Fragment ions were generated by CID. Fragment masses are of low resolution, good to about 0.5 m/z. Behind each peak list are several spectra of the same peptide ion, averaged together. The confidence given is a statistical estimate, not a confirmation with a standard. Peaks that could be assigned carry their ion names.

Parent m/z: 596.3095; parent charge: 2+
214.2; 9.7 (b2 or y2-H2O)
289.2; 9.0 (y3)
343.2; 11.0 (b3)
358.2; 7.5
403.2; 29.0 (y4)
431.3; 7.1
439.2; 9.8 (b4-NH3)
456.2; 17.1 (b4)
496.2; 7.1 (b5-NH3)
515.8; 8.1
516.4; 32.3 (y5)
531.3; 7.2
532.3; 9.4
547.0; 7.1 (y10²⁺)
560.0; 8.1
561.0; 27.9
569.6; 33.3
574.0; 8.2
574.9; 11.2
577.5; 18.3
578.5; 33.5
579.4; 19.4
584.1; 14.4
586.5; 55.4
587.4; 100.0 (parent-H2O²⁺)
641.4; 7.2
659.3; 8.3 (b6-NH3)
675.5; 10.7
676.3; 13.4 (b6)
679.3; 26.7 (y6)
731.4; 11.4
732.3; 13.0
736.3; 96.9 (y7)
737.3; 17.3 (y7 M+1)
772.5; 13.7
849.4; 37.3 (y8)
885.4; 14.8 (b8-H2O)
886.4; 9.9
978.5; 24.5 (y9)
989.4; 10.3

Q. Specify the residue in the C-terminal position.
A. That is arginine (R).

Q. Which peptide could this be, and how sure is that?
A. VNELGYLNGGR (confidence 0.99)

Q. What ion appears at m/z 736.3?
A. That peak, m/z 736.3, is y7: the last 7 residues (GYLNGGR), charge 1+.